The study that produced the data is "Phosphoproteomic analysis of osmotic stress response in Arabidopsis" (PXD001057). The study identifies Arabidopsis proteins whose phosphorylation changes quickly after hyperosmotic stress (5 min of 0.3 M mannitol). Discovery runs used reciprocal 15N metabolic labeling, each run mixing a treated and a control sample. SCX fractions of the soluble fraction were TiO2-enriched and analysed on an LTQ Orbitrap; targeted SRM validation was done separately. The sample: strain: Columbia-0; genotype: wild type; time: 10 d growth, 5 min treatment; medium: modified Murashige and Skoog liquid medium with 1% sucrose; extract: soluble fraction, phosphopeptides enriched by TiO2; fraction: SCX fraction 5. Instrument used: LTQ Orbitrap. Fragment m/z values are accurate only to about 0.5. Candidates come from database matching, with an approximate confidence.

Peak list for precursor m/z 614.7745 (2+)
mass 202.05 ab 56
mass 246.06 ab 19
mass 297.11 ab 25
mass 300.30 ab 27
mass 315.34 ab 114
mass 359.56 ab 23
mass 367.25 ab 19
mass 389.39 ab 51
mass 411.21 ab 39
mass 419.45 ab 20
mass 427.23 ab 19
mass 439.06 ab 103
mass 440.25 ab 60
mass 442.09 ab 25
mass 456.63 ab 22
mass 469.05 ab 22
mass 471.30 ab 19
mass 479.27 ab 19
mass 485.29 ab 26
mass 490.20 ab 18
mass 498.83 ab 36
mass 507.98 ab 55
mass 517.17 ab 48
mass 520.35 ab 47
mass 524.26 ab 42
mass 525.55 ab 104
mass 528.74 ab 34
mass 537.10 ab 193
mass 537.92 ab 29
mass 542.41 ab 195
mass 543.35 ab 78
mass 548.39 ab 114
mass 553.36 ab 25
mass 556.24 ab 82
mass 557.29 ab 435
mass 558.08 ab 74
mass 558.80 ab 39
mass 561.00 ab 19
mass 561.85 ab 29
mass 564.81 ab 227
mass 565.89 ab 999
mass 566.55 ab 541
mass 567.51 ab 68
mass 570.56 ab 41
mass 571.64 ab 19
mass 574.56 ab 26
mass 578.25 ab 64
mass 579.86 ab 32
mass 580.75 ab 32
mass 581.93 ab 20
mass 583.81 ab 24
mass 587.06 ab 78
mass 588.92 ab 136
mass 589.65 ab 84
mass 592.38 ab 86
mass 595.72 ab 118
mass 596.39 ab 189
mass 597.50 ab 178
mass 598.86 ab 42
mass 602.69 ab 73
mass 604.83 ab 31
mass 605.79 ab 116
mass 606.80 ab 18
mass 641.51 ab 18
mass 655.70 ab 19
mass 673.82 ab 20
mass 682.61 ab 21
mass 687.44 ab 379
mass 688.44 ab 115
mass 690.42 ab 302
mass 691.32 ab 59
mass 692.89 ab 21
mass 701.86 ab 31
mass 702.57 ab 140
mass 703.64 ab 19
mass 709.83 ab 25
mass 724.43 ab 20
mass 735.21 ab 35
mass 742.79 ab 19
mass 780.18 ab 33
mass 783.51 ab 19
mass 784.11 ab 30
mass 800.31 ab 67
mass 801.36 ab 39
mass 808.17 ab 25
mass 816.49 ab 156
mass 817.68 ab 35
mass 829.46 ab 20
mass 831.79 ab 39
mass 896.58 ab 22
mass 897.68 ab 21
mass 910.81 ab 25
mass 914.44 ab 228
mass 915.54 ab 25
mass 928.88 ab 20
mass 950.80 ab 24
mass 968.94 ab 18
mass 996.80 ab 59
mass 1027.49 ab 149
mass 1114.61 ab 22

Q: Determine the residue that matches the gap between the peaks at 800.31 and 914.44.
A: Gap: 114.13 | Match: asparagine (N) | Residue mass: 114.04

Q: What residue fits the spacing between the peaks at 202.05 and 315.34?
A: Taking the difference yields 113.29, in agreement with leucine or isoleucine (L/I), residue mass 113.08.

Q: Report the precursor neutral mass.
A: By the relation M = (m/z − 1.00728) × 2, M is 1227.534 Da.

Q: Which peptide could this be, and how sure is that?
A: NSLNIS(+79.97)MRDV, confident

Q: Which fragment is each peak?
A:
  202.05 b2+
  297.11 b3-H2O+
  315.34 b3+
  389.39 y3+
  411.21 b4-H2O+
  520.35 y4+
  542.41 b5+
  543.35 b5+ M+1
  556.24 b9++
  565.89 p-H3PO4++
  605.79 p-H2O++
  687.44 y5+
  688.44 y5+ M+1
  702.57 y6-H3PO4+
  703.64 y6-H3PO4+ M+1
  800.31 y6+
  801.36 y6+ M+1
  816.49 y7-H3PO4+
  817.68 y7-H3PO4+ M+1
  914.44 y7+
  915.54 y7+ M+1
  1027.49 y8+
  1114.61 y9+